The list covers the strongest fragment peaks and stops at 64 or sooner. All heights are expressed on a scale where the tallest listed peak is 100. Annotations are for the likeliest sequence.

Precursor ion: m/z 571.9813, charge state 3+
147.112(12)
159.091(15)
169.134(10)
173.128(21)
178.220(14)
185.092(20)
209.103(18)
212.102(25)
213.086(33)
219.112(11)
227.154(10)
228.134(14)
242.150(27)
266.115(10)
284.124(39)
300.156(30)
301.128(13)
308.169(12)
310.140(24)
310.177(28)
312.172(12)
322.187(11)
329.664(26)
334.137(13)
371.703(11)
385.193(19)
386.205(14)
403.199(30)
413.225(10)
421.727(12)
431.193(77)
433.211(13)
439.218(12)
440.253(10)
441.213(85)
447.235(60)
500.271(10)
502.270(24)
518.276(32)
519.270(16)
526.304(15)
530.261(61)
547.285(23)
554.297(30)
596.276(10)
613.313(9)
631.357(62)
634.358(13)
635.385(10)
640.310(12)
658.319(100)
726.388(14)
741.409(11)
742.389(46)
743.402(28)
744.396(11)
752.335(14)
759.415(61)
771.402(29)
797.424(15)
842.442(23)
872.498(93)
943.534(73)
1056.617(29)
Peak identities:
658.319  b6
872.498  y7
431.193  b4
943.534  y8
631.357  y5
759.415  y6
530.261  b5
447.235  y3
742.389  y6-NH3
284.124  b3
213.086  b2
518.276  y4
403.199  a4
1056.617  y9
771.402  b7
310.177  y2
242.150  int(QL)
502.270  a5
842.442  b8
185.092  a2
209.103  int(AH)
228.134  int(VQ)
433.211  int(DAFV)
301.128  int(HY)
334.137  int(DAF)
147.112  y1
640.310  b6-H2O
322.187  int(LAH)
219.112  int(AF)
266.115  b3-H2O
Ranked matches:
- PDAFVQLALQLAHYK, probability 0.99
Chemical formula: C81H124N20O21 | Theoretical neutral mass: 1712.9250 Da | Mass error: -1.7 ppm | Intensity explained: 64% | Species: Homo sapiens | Measured neutral mass: 1712.922 Da | Peptide ends: one end was not made by the enzyme | Order not fixed by the main ion series: P1-D2

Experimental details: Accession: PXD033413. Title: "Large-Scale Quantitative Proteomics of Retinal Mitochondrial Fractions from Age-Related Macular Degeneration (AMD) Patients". Sample: Homo sapiens. Proteolytic enzyme: trypsin. Instrument used: Orbitrap Fusion Lumos.